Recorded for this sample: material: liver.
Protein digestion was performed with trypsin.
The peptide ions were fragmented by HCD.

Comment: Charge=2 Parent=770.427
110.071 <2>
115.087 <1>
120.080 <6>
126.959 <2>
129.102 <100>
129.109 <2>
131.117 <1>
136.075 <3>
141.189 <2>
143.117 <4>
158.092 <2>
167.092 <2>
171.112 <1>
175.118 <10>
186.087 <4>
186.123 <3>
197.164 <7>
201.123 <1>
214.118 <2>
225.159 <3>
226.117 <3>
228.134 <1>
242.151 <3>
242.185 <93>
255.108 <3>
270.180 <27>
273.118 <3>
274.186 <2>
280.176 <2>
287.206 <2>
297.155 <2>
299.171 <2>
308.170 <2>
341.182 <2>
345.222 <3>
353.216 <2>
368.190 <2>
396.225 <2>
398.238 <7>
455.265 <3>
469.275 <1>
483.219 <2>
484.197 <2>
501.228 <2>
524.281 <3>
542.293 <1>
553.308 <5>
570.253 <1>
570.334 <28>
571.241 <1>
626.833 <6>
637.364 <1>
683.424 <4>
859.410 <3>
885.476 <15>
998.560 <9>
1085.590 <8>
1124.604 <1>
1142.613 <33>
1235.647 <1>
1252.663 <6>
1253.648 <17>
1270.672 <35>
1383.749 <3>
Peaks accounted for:
129.102  a1
143.117  int. AV-CO
158.092  y1-NH3
171.112  int. AV
175.118  y1
186.087  int. QG
201.123  int. SL
226.117  int. PQ
242.151  int. IQ
242.185  a2
255.108  int. QGS-H2O
270.180  b2
273.118  int. QGS
274.186  y2
297.155  int. PQA
299.171  int. IQG
345.222  y3
396.225  int. PQAV
398.238  b3
455.265  b4
524.281  b5-H2O
542.293  b5
553.308  y5-NH3
570.334  y5
626.833  y12-H2O++
637.364  b6-H2O
683.424  y6
885.476  y8
998.560  y9
1085.590  y10
1124.604  y11-H2O
1142.613  y11
1252.663  y12-H2O
1253.648  y12-NH3
1270.672  y12
1383.749  y13
Proposed sequence: (+57.02)-VIQGSLDSLPQAVR (confidence 0.80)